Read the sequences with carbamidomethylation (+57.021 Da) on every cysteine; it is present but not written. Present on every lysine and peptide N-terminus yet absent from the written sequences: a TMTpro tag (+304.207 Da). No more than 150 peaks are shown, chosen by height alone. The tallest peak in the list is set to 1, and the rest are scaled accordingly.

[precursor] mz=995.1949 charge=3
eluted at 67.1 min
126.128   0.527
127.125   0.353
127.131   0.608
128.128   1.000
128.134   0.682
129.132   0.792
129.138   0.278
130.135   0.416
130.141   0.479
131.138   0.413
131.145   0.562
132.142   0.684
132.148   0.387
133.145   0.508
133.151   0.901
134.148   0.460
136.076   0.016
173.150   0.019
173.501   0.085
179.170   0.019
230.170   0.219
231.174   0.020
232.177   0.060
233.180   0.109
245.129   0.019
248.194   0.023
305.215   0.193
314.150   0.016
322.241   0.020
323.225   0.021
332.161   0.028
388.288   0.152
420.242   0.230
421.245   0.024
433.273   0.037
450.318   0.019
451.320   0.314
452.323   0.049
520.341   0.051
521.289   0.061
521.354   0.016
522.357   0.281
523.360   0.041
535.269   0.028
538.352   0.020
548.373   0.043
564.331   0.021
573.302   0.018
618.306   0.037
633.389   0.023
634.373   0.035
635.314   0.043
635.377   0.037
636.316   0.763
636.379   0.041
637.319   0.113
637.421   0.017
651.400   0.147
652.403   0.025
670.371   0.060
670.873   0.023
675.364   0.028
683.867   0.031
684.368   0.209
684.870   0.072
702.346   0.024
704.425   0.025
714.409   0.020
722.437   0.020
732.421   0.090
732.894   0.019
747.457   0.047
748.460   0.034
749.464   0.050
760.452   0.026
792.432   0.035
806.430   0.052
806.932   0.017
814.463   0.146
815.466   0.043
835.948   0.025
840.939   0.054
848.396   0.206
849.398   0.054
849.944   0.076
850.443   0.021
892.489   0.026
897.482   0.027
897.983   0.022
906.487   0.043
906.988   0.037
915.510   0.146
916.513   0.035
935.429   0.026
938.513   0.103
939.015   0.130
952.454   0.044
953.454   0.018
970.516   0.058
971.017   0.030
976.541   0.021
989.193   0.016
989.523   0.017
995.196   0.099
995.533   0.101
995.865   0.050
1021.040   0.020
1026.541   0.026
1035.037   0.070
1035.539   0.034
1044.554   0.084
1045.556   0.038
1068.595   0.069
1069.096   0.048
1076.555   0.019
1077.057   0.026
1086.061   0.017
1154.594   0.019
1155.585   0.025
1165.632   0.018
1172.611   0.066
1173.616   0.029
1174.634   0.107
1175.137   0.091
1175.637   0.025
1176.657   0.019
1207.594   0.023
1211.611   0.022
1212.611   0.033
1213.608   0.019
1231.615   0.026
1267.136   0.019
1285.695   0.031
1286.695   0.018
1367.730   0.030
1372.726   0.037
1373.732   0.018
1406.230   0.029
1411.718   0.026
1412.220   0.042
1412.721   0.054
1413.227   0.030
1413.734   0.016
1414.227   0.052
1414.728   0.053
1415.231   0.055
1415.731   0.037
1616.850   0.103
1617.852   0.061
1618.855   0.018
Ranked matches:
1. DTDPDSKPFSLQETYEAK, 99%
Error: -0.5 ppm | Explained intensity: 86% | Residues the ladder does not order: P4-D5
Peak labels:
126.128	reporter ion
127.125	reporter ion
127.131	reporter ion
128.128	reporter ion
128.134	reporter ion
129.132	reporter ion
129.138	reporter ion
130.135	reporter ion
130.141	reporter ion
131.138	reporter ion
131.145	reporter ion
132.142	reporter ion
132.148	reporter ion
133.145	reporter ion
133.151	reporter ion
134.148	reporter ion
136.076	imm Y
245.129	internal PF
305.215	cleaved tag
314.150	internal PFS-H2O
332.161	internal PFS
420.242	b1
421.245	b1 iso1
451.320	y1
452.323	y1 iso1
520.341	internal SK
521.289	b2
522.357	y2
523.360	y2 iso1
573.302	internal PFSLQ
618.306	b3-H2O
633.389	y3-H2O
634.373	y3-NH3
636.316	b3
637.319	b3 iso1
651.400	y3
652.403	y3 iso1
675.364	b7-H2O^2
684.368	b7^2
684.870	b7^2 iso1
702.346	internal PFSLQE
732.421	internal PDSK
732.894	b8^2
806.430	b9^2
806.932	b9^2 iso1
814.463	y4
815.466	y4 iso1
840.939	b10-H2O^2
848.396	b5
849.398	b5 iso1
849.944	b10^2
850.443	b10^2 iso1
897.482	b11-H2O^2
897.983	b11-H2O^2 iso1
906.487	b11^2
906.988	b11^2 iso1
915.510	y5
916.513	y5 iso1
935.429	b6
970.516	b12^2
971.017	b12^2 iso1
976.541	internal PDSKPF
989.193	p-H2O^3
989.523	p-H2O^3 iso1
995.196	p^3
995.533	p^3 iso1
995.865	p^3 iso2
1026.541	y6-H2O
1035.037	b13^2
1035.539	b13^2 iso1
1044.554	y6
1045.556	y6 iso1
1068.595	y13^2
1069.096	y13^2 iso1
1076.555	b14-H2O^2
1077.057	b14-H2O^2 iso1
1154.594	y7-H2O
1155.585	y7-NH3
1165.632	y15-H2O^2
1172.611	y7
1173.616	y7 iso1
1174.634	y15^2
1175.137	y15^2 iso1
1175.637	y15^2 iso2
1231.615	b16^2
1267.136	b17^2
1285.695	y8
1286.695	y8 iso1
1367.730	b7
1372.726	y9
1373.732	y9 iso1
1616.850	y11
1617.852	y11 iso1
1618.855	y11 iso2

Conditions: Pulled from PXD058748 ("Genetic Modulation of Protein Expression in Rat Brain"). Sample organism: Rattus norvegicus. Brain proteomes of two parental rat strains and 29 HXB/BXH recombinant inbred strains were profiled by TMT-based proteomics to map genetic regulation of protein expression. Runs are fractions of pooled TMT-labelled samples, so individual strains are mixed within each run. Sample conditions: material: whole brain. enzyme=trypsin. The instrument was Orbitrap Fusion, and the fragmentation method was HCD.